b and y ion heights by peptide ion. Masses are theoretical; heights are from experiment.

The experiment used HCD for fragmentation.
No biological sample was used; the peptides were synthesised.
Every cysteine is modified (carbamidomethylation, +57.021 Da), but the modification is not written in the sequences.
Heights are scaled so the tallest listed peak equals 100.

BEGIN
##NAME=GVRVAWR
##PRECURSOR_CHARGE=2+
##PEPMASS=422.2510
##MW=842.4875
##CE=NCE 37
Ion m/z;Intensity;Annotation
157.097;34;b2
175.119;100;y1
313.198;39;b3
344.206;3;y5²⁺
361.198;18;y2
412.267;14;b4
432.235;61;y3
483.304;58;b5
531.304;88;y4
669.383;17;b6
687.405;19;y5
END

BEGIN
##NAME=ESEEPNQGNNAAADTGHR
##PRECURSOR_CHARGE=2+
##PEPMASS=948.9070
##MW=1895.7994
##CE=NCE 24
Ion m/z;Intensity;Annotation
175.119;6;y1
217.082;1;b2
312.178;2;y2
346.124;3;b3
369.199;5;y3
470.247;19;y4
475.167;6;b4
585.274;10;y5
656.311;10;y6
663.301;1;y13²⁺
686.263;3;b6
711.827;100;y14²⁺
727.348;8;y7
776.348;13;y15²⁺
798.385;5;y8
814.321;5;b7
840.870;5;y16²⁺
871.343;1;b8
884.386;6;y17²⁺
912.428;6;y9
985.386;1;b9
1026.471;3;y10
1083.493;19;y11
1170.466;3;b11
1211.551;6;y12
1241.503;3;b12
1312.540;3;b13
1325.594;2;y13
1422.647;18;y14
1427.567;5;b14
1722.695;3;b17
END

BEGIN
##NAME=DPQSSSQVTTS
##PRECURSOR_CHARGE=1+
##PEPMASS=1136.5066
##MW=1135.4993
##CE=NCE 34
Ion m/z;Intensity;Annotation
207.098;6;y2
213.087;10;b2
308.145;6;y3
341.146;47;b3
428.178;73;b4
515.210;34;b5
535.272;6;y5
602.242;28;b6
622.304;2;y6
730.300;97;b7
796.368;3;y8
829.369;100;b8
924.427;2;y9
930.416;18;b9
1021.480;5;y10
1031.464;6;b10
END

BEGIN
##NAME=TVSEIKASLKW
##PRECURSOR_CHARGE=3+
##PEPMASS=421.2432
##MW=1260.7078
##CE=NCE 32
Ion m/z;Intensity;Annotation
201.123;66;b2
205.097;100;y1
288.155;3;b3
333.192;70;y2
365.211;3;b7²⁺
366.724;21;y6²⁺
417.198;5;b4
423.266;23;y7²⁺
446.276;11;y3
487.787;5;y8²⁺
531.303;65;y9²⁺
533.308;24;y4
580.837;8;y10²⁺
604.345;54;y5
729.414;39;b7
732.440;58;y6
845.524;30;y7
974.567;5;y8
1061.599;5;y9
END

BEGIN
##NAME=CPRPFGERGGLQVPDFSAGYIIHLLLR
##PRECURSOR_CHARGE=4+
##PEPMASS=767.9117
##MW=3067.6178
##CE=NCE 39
Ion m/z;Intensity;Annotation
175.119;74;y1
288.203;10;y2
326.219;35;y5²⁺
401.287;19;y3
514.371;52;y4
614.306;13;b11²⁺
651.430;81;y5
678.336;47;b12²⁺
727.870;64;b13²⁺
764.514;67;y6
776.396;10;b14²⁺
833.910;100;b15²⁺
877.598;29;y7
907.444;18;b16²⁺
950.960;18;b17²⁺
986.478;21;b18²⁺
1014.989;54;b19²⁺
1096.521;19;b20²⁺
1097.683;26;y9
1153.063;11;b21²⁺
1168.720;15;y10
END

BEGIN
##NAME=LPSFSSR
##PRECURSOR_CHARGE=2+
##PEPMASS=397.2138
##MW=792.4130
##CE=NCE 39
Ion m/z;Intensity;Annotation
175.119;19;y1
211.144;6;b2
262.151;3;y2
340.672;10;y6²⁺
349.183;14;y3
496.251;32;y4
583.283;100;y5
680.336;25;y6
END

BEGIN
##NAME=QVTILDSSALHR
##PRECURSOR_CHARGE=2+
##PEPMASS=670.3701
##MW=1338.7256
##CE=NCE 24
Ion m/z;Intensity;Annotation
175.119;1;y1
312.178;2;y2
425.262;1;y3
496.299;1;y4
506.283;1;y9²⁺
556.807;3;y10²⁺
583.331;2;y5
670.363;100;y6
670.377;100;b6
757.409;1;b7
898.474;2;y8
915.478;1;b9
1011.558;1;y9
1028.562;1;b10
1112.606;1;y10
1165.621;1;b11
END

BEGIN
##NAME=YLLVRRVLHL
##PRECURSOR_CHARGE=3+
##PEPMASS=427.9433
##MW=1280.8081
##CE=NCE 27
Ion m/z;Intensity;Annotation
132.102;19;y1
269.161;4;y2
277.155;5;b2
382.245;2;y3
397.261;1;y6²⁺
401.258;5;b6²⁺
446.796;9;y7²⁺
450.793;4;b7²⁺
481.313;1;y4
503.338;84;y8²⁺
507.335;26;b8²⁺
559.880;86;y9²⁺
575.864;100;b9²⁺
1013.662;2;b8
END

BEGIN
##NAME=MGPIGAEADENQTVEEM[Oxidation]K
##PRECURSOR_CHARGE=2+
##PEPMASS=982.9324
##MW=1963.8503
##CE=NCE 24
Ion m/z;Intensity;Annotation
147.113;4;y1
189.069;1;b2
286.122;19;b3
294.148;12;y2
399.206;15;b4
423.191;12;y3
456.228;11;b5
527.265;21;b6
552.233;39;y4
651.302;11;y5
656.307;17;b7
727.344;13;b8
752.349;14;y6
783.833;3;y14²⁺
840.375;1;y15²⁺
842.371;10;b9
880.408;7;y7
888.901;100;y16²⁺
917.412;27;y17²⁺
971.414;6;b10
994.451;11;y8
1085.457;3;b11
1123.494;12;y9
1213.515;8;b12
1238.521;25;y10
1309.558;42;y11
1314.563;4;b13
1413.631;12;b14
1438.600;32;y12
1509.637;23;y13
1542.674;8;b15
1566.659;54;y14
1671.717;3;b16
1679.743;4;y15
1818.752;2;b17
END

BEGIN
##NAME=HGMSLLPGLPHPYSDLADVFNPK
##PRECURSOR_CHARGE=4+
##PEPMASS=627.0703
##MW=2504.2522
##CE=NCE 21
Ion m/z;Intensity;Annotation
147.113;1;y1
195.088;1;b2
244.166;5;y2
263.626;1;b5²⁺
302.676;3;y5²⁺
320.168;11;b6²⁺
326.128;1;b3
358.208;4;y3
360.190;5;y6²⁺
395.708;6;y7²⁺
397.205;1;b8²⁺
413.160;3;b4
452.250;2;y8²⁺
453.747;4;b9²⁺
502.273;3;b10²⁺
505.277;33;y4
526.244;64;b5
534.929;3;b15³⁺
570.803;1;b11²⁺
572.624;2;b16³⁺
596.303;3;b17³⁺
604.345;14;y5
622.984;100;y17³⁺
634.645;2;b18³⁺
639.328;59;b6
660.679;3;y18³⁺
683.338;4;y12²⁺
700.861;1;b13²⁺
719.372;44;y6
790.409;16;y7
793.403;4;b8
800.394;7;y14²⁺
801.890;55;b15²⁺
856.936;2;y15²⁺
858.432;48;b16²⁺
885.446;9;y16²⁺
893.951;12;b17²⁺
906.487;1;b9
933.973;98;y17²⁺
951.464;28;b18²⁺
1000.999;3;b19²⁺
END